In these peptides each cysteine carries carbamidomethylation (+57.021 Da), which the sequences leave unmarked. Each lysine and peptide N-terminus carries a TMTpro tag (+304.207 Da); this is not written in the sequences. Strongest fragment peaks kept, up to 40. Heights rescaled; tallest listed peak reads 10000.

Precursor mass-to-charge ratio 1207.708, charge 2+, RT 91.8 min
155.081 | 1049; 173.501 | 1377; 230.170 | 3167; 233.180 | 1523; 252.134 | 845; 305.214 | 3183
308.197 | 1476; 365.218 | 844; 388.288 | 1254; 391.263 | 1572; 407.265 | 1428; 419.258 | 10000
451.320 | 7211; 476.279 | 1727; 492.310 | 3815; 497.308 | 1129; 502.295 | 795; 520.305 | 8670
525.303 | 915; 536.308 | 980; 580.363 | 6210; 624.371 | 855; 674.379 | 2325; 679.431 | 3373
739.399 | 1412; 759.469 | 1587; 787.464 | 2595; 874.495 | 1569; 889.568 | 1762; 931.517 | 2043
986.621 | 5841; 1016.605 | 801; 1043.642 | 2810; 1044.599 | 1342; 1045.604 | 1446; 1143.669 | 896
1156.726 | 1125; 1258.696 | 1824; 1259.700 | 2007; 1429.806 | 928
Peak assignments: 155.08 = internal PG, 252.13 = internal GPP, 305.21 = whole tag, 308.20 = internal PPL, 365.22 = internal LGPP, 391.26 = a1, 407.27 = internal PPLV, 419.26 = b1, 451.32 = y1, 492.31 = a2, 502.30 = b2-H2O, 520.31 = b2, 525.30 = internal PGLSGL, 536.31 = internal PPLVE, 580.36 = y2, 674.38 = b4, 679.43 = y3, 759.47 = a5, 787.46 = b5, 874.50 = b6, 889.57 = y5, 931.52 = b7, 986.62 = y6, 1016.61 = a8, 1043.64 = y7, 1044.60 = b8, 1045.60 = b8+i, 1143.67 = b9, 1156.73 = y8, 1258.70 = b10, 1259.70 = b10+i
First choice: NTPGLSGLVDLGPPLVEK
Estimated confidence: firm
Alternatives: none found
Theoretical neutral mass: 2413.4078 Da; Backbone bonds with an ion: 15 of 17; Precursor neutral mass: 2413.401 Da

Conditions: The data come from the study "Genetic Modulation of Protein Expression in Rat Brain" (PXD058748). Source organism: Rattus norvegicus. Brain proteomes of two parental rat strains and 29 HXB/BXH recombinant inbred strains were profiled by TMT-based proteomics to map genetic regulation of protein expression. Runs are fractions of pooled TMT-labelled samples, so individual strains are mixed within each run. Sample conditions: material: whole brain. The digesting enzyme was trypsin. The instrument in this experiment was Orbitrap Fusion; ions were fragmented by HCD.